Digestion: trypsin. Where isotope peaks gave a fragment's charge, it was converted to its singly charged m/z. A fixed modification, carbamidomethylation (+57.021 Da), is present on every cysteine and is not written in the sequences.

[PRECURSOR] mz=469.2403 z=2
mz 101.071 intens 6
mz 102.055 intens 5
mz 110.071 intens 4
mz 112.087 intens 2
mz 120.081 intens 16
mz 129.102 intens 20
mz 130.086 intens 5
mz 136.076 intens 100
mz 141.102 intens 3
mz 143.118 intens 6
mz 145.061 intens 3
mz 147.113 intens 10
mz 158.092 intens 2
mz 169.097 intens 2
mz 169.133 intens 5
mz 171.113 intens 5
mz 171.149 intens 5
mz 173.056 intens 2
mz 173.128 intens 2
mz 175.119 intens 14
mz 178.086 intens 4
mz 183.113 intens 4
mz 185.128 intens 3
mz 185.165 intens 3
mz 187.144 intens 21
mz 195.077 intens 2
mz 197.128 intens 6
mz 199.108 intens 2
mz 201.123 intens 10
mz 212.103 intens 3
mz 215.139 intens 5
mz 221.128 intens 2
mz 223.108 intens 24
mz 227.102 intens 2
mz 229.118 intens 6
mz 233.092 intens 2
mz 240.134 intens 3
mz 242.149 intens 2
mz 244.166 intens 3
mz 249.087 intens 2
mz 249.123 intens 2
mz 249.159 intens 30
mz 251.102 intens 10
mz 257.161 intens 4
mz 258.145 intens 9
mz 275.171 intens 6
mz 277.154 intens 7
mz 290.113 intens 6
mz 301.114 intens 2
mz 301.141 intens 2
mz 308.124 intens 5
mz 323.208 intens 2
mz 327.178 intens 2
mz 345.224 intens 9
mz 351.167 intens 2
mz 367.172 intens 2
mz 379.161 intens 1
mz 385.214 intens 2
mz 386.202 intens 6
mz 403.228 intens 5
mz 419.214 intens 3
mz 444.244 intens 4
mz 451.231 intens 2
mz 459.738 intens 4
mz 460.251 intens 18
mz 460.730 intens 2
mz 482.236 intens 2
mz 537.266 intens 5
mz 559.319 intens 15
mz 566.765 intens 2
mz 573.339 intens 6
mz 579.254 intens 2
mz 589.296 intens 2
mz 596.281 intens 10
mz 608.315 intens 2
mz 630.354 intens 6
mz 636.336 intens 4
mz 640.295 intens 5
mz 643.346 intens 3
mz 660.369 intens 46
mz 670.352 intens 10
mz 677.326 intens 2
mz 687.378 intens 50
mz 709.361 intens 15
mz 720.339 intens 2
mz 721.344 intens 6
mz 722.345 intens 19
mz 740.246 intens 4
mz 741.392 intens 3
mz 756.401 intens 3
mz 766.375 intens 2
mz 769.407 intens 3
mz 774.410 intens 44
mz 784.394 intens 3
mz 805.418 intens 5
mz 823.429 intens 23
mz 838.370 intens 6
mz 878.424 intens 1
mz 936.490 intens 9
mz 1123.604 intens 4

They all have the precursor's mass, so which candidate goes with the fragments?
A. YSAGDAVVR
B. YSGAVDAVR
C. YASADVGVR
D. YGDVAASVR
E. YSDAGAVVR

Answer: B
Matched b and y ions: 6 for A, 10 for B, 2 for C, 2 for D and 4 for E.

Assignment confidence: confident, 99%
Peak annotations:
112.087 → immonium R-NH3
136.076 → immonium Y
143.118 → int AV-CO
145.061 → int SG
158.092 → y1-NH3
171.113 → int AV
175.119 → y1
223.108 → a2
233.092 → b2-H2O
251.102 → b2
257.161 → y2-NH3
290.113 → b3-H2O
308.124 → b3
345.224 → y3
351.167 → a4
379.161 → b4
460.251 → y4
460.730 → prec-NH3^2
559.319 → y5
630.354 → y6
670.352 → y7-NH3
687.378 → y7
756.401 → y8-H2O
774.410 → y8